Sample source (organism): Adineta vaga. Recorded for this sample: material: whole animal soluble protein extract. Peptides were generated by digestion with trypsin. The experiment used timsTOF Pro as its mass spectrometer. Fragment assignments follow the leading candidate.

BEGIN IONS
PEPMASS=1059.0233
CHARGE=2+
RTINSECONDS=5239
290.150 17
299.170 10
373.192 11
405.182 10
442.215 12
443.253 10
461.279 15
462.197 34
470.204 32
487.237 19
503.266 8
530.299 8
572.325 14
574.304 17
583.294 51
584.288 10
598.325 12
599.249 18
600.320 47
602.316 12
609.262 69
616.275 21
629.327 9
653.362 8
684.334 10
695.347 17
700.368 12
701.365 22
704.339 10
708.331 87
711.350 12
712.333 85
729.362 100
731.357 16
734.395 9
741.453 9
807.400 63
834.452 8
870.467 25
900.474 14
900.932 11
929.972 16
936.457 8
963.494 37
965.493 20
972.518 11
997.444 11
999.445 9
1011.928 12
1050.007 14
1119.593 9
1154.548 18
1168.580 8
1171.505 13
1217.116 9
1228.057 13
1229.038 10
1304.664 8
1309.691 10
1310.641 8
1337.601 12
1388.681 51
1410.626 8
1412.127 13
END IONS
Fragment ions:
y2 +DR 290.150
y4 +GN(+0.98) 462.197
y5 +F 609.262
y6 +V 708.331
y7 +V 807.400
y9 +GV 963.494
y13 1388.681
b4 373.192
b5 +N 487.237
b6 +L 600.320
b7 +E 729.362
b11 1154.548
b13 +GV 1310.641
b5-NH3 470.204
b6-NH3 583.294
b7-H2O 711.350
b7-NH3 712.333
a6 572.325
a7 701.365
parent-H2O++ 1050.007
internal ALN 299.170
Proposed sequence: GMALNLEPDNVGVVVFGN(+0.98)DR
Est. probability: 0.98
Other candidates: none found
Mods: deamidation on N18
Calculated monoisotopic mass: 2116.0259 Da
Precursor mass error: +2.9 ppm
Matched intensity: 61%
Neutral mass: 2116.032 Da
Residues the ladder does not order: G1-L4, P8-V11, G12-V13, G17-N18, D19-R20